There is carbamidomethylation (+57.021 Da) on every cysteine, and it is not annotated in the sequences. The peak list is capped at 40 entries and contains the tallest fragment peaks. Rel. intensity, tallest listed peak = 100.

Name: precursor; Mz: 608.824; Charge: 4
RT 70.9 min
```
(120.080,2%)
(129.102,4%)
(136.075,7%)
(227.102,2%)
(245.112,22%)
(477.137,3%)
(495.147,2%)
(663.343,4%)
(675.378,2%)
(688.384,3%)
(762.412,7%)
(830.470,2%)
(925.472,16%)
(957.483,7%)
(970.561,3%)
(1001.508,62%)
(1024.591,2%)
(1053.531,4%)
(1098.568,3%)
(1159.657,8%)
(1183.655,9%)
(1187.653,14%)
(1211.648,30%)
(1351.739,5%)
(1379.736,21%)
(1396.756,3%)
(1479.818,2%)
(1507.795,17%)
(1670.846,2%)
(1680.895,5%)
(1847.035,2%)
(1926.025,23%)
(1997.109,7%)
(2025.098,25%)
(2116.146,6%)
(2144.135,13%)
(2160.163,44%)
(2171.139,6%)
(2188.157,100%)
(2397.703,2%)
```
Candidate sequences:
- TPDIRRFDPIPAQYVRVYPE: almost certain
PTMs: none; Elemental formula: C112H170N30O31; Matched intensity: 83%; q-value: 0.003; Source protein: Neuropilin-2 (NRP2, O60462); Position in protein: 557-576
Assignments:
* 2188.157 = b18+
* 1001.508 = b8+
* 2160.163 = a18+
* 1211.648 = b10+
* 2025.098 = b17+
* 1926.025 = b16+
* 245.112 = y2+
* 1379.736 = b12+
* 1507.795 = b13+
* 925.472 = y7+
* 1183.655 = a10+
* 136.075 = immonium Y
* 1997.109 = a17+
* 762.412 = y6+
* 2171.139 = b18-NH3+
* 1351.739 = a12+
* 1053.531 = y8+
* 663.343 = y5+
* 1098.568 = b9+
* 1670.846 = b14+
* 120.080 = immonium F
* 227.102 = y2-H2O+

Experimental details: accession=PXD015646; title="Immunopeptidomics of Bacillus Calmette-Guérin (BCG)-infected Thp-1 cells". The sample: organism: Homo sapiens infected with Mycobacterium bovis BCG; strain: THP-1; material: macrophage-like cells (PMA-differentiated); treatment: infection with BCG-GFP; extract: HLA class I-bound peptides (W6/32 immunoprecipitation); fraction: pooled even HPLC fractions. The peptides were not produced by a protease digestion step. Source instrument: Orbitrap Fusion Lumos.